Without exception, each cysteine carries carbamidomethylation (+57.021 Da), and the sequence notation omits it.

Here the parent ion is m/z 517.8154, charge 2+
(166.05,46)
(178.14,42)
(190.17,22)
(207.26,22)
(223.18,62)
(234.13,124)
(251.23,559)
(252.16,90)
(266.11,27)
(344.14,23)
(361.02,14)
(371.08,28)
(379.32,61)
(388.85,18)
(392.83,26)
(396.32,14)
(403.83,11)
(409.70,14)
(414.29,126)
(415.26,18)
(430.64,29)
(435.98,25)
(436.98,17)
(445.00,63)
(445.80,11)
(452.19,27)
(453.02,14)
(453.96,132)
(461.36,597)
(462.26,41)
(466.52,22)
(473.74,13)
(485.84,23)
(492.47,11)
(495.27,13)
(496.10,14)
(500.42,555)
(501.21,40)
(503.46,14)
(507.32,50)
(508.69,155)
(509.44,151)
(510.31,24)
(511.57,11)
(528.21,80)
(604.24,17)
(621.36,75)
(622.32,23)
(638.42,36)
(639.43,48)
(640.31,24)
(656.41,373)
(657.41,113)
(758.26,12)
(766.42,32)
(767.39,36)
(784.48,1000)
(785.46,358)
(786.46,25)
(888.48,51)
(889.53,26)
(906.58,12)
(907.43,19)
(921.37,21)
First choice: LHKQNPGLK
Confidence in the match: 0.99
PTMs: none
Precursor error: +12.5 ppm
Share of listed intensity explained: 68%
Backbone bonds with an ion: 6 of 8
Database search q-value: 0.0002
Residues whose order the peaks leave open: P6-L8
Assignments: 223.18 is a(2) | 234.13 is b(2)-NH3 | 251.23 is b(2) | 379.32 is b(3) | 392.83 is y(7) 2+ | 414.29 is y(4) | 415.26 is y(4) M+1 | 461.36 is y(8) 2+ | 507.32 is b(4) | 508.69 is p-H2O 2+ | 621.36 is b(5) | 622.32 is b(5) M+1 | 638.42 is y(6)-H2O | 639.43 is y(6)-NH3 | 640.31 is y(6)-NH3 M+1 | 656.41 is y(6) | 657.41 is y(6) M+1 | 767.39 is y(7)-NH3 | 784.48 is y(7) | 785.46 is y(7) M+1 | 888.48 is b(8) | 889.53 is b(8) M+1

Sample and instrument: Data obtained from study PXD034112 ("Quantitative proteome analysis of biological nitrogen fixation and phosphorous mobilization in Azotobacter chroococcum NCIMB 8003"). Experimental condition: organism: Azotobacter chroococcum; strain: NCIMB 8003; material: cells. For digestion, trypsin was used. Note that the data were acquired on Orbitrap Fusion with CID fragmentation. The fragment scans are low resolution (about ±0.5 m/z).